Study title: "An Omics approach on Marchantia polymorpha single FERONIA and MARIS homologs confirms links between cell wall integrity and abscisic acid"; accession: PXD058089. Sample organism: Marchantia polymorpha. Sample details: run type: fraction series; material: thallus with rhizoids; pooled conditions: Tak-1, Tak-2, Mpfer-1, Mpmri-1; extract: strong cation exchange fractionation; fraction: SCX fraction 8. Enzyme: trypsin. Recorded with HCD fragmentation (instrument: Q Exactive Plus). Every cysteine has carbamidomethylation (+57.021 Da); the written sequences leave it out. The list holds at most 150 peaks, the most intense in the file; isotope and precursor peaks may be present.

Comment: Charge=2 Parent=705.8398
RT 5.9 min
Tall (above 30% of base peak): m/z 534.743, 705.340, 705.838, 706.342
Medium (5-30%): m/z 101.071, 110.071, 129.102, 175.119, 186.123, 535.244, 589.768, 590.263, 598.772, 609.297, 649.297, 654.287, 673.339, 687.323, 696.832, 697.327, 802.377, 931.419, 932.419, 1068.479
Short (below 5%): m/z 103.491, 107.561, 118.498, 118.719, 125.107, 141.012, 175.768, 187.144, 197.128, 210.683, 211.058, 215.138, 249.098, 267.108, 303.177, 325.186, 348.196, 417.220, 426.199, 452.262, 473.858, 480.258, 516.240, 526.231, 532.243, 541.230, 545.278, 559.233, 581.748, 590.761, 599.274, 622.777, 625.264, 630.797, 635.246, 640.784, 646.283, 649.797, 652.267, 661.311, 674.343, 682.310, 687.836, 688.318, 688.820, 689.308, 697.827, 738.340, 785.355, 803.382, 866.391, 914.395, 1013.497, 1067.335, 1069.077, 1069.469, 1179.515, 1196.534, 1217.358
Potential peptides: {"LTQHEEQQNQR": "confident, 99%"}
Modifications: none; Calculated monoisotopic mass: 1409.6648 Da; Backbone bonds with an ion: 10 of 10; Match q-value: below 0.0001; Measured neutral mass: 1409.665 Da; Residues the ladder does not order: none
Assignments:
ion	m/z
y(1) +R	175.119
y(2) +Q	303.177
y(3) +N	417.220
y(4) +Q	545.278
y(5) +Q	673.339
y(6) +E	802.377
y(7) +E	931.419
y(8) +H	1068.479
y(8)²⁺	534.743
y(9) +Q	1196.534
y(9)²⁺	598.772
y(10)²⁺ +T	649.297
b(2) +LT	215.138
b(4) +QH	480.258
b(5) +E	609.297
b(6) +E	738.340
b(7) +Q	866.391
y(6)-NH3	785.355
y(7)-NH3	914.395
y(8)-NH3²⁺	526.231
y(9)-NH3	1179.515
y(9)-H2O²⁺	589.768
y(9)-NH3²⁺	590.263
y(10)-NH3²⁺	640.784
b(2)-H2O	197.128
b(3)-H2O	325.186
a(2)	187.144
a(4)	452.262
precursor-H2O²⁺	696.832
precursor-NH3²⁺	697.327
precursor²⁺	705.838
HE-H2O internal	249.098
HE internal	267.108
imm Q	101.071
imm H	110.071
y(8)²⁺ 13C	535.244
y(9)-NH3²⁺ 13C	590.761
y(9)²⁺ 13C	599.274
y(10)²⁺ 13C	649.797
y(5) 13C	674.343
precursor-NH3²⁺ 13C	697.827
precursor²⁺ 13C	706.342
y(6) 13C	803.382
y(7) 13C	932.419